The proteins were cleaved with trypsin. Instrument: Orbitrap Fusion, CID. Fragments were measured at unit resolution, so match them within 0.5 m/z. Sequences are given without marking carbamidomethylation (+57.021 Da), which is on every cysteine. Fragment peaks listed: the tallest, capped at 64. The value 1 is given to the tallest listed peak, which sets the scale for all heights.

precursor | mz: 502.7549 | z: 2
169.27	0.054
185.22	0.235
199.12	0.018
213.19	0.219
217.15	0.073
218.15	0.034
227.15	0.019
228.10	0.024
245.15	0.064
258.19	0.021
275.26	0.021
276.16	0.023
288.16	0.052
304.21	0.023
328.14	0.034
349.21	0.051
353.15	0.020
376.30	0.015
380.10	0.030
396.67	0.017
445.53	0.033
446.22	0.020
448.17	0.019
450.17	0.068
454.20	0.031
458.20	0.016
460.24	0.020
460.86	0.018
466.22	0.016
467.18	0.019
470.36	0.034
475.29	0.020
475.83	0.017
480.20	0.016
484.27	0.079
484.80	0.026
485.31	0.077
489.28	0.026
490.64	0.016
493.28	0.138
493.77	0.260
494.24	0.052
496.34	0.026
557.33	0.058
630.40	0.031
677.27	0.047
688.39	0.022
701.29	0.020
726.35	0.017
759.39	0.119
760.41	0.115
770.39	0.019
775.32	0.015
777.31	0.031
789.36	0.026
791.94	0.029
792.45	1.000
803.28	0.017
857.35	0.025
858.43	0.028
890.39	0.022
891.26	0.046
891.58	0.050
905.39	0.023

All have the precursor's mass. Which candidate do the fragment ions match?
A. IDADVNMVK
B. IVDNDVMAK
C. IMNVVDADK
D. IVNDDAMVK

Answer: B (IVDNDVMAK). Match counts for b and y ions: 5 for A, 12 for B, 8 for C and 9 for D.

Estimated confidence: 0.99
Fragment matches: 792.45 [y(7)+]; 493.77 [prec-H2O++]; 185.22 [a(2)+]; 213.19 [b(2)+]; 759.39 [a(7)+]; 557.33 [b(5)+]; 349.21 [y(3)+]; 891.58 [y(8)+]; 677.27 [y(6)+]; 328.14 [b(3)+]; 858.43 [b(8)+]